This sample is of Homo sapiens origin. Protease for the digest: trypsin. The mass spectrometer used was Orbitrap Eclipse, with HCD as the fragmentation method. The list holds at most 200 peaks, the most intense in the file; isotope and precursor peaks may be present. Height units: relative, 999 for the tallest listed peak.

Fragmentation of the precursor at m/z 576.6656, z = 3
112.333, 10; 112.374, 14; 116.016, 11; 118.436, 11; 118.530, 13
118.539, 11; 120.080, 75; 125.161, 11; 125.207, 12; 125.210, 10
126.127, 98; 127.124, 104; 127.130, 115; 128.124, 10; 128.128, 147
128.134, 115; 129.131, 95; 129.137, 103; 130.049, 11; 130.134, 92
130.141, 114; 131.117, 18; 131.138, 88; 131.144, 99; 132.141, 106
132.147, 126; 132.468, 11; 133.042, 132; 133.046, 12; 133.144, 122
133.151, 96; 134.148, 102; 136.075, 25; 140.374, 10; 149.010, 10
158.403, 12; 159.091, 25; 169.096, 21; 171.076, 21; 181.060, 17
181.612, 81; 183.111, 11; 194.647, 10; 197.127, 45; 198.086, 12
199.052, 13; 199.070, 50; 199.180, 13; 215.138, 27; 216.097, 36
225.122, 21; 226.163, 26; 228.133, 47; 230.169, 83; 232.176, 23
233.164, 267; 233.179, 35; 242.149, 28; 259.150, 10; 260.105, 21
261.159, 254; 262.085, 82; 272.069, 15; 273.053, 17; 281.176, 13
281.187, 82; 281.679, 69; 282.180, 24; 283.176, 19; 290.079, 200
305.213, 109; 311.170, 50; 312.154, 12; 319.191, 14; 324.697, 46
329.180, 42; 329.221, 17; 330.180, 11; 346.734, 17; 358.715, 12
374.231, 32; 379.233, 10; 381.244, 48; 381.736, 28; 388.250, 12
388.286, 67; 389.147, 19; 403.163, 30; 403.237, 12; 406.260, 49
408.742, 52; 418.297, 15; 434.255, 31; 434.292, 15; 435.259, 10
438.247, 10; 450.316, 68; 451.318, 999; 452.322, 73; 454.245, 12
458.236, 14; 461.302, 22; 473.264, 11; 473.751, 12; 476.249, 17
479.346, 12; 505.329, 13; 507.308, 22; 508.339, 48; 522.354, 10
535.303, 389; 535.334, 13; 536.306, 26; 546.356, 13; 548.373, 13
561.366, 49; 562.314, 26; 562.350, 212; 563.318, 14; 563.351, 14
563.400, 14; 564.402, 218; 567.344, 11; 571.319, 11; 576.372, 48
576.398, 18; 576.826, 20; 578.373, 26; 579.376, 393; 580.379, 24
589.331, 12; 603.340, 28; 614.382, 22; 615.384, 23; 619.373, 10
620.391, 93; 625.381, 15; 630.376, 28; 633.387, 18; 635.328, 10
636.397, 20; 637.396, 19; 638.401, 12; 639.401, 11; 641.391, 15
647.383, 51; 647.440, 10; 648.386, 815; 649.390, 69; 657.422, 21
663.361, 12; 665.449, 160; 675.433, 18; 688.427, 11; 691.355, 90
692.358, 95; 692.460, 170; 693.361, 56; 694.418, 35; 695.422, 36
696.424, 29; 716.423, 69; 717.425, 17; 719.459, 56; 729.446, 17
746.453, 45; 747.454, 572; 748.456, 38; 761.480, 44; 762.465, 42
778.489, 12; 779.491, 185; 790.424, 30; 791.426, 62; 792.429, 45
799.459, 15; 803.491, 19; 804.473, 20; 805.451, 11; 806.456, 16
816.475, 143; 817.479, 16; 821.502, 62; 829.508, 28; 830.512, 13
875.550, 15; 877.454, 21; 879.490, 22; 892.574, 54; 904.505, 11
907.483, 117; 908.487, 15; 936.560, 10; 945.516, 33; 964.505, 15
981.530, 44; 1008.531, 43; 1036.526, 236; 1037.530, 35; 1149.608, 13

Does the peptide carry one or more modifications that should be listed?
Yes, specifically a TMTpro tag on the N-terminus, carbamidomethylation on C5 and a TMTpro tag on K9.

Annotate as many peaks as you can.
  126.127 reporter ion
  127.124 reporter ion
  127.130 reporter ion
  128.124 reporter ion
  128.128 reporter ion
  128.134 reporter ion
  129.131 reporter ion
  129.137 reporter ion
  130.134 reporter ion
  130.141 reporter ion
  131.138 reporter ion
  131.144 reporter ion
  132.141 reporter ion
  132.147 reporter ion
  133.042 C(cam) immonium
  133.144 reporter ion
  133.151 reporter ion
  134.148 reporter ion
  226.163 y1++
  242.149 LQ internal
  260.105 VC[Carbamidomethyl] internal
  262.085 C[Carbamidomethyl]E-CO internal
  272.069 C[Carbamidomethyl]E-H2O internal
  281.679 y2-NH3++
  282.180 y2-NH3++ iso1
  290.079 C[Carbamidomethyl]E internal
  305.213 intact tag
  346.734 y3++
  389.147 VC[Carbamidomethyl]E internal
  403.163 C[Carbamidomethyl]EL internal
  406.260 b1+
  434.292 y1-NH3+
  451.318 y1+
  452.322 y1+ iso1
  507.308 a2+
  535.303 b2+
  536.306 b2+ iso1
  561.366 y2-H2O+
  562.350 y2-NH3+
  563.351 y2-NH3+ iso1
  579.376 y2+
  580.379 y2+ iso1
  620.391 a3+
  630.376 b3-H2O+
  648.386 b3+
  649.390 b3+ iso1
  675.433 y3-NH3+
  692.460 y3+
  719.459 a4+
  729.446 b4-H2O+
  747.454 b4+
  748.456 b4+ iso1
  803.491 y4-H2O+
  804.473 y4-NH3+
  821.502 y4+
  879.490 a5+
  907.483 b5+
  908.487 b5+ iso1
  964.505 y5-NH3+
  981.530 y5+
  1008.531 a6+
  1036.526 b6+
  1037.530 b6+ iso1
  1149.608 b7+

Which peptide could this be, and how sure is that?
[TMTpro]-TELVC[Carbamidomethyl]ELQK[TMTpro] (99%)
Further peaks fit a co-eluting peptide: [TMTpro]-GPSGLLVYQGK[TMTpro]/3 at m/z 576.35, with y2+ 508.339, b4+ 603.340, y3+ 636.397, b5+ 716.423, y4+ 799.459, b6+ 829.508